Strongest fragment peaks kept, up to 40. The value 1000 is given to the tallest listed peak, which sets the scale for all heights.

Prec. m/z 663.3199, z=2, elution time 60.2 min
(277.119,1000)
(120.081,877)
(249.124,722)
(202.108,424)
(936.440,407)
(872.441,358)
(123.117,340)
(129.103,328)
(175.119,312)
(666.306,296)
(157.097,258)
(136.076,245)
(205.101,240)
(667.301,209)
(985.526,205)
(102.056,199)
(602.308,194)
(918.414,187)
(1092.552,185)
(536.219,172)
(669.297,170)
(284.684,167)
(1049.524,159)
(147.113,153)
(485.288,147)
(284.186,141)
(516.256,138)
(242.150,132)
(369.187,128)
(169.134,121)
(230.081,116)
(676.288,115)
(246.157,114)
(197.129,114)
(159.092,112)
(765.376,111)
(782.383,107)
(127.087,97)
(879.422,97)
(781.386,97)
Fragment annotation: {"102.06": "imm E", "120.08": "imm F", "175.12": "y1", "246.16": "y2", "249.12": "a2", "277.12": "b2", "602.31": "y5-CH4SO", "666.31": "y5", "765.38": "y6", "872.44": "y8-CH4SO", "879.42": "y7", "936.44": "y8", "985.53": "y9-CH4SO", "1049.52": "y9"}
First choice: FEIGNVC(cam)M(ox)IAR
Match probability: 99%
Alternative assignments: n/a
Modifications: carbamidomethylation on C7 and oxidation on M8
Chemical formula: C56H92N16O17S2
Mass error: -1.2 ppm
Source protein: 40S ribosomal protein S4 (Esi_0162_0045, D7FLZ5)
Protein's organism: Ectocarpus siliculosus

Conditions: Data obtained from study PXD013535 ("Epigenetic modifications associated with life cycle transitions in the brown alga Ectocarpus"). Derived from Ectocarpus siliculosus. The sample: strain: Ec32; material: histones from isolated nuclei; extract: acid-extracted histones, SDS-PAGE gel band, protease digest. Proteolytic enzyme: trypsin. Acquisition: HCD on Q Exactive HF-X.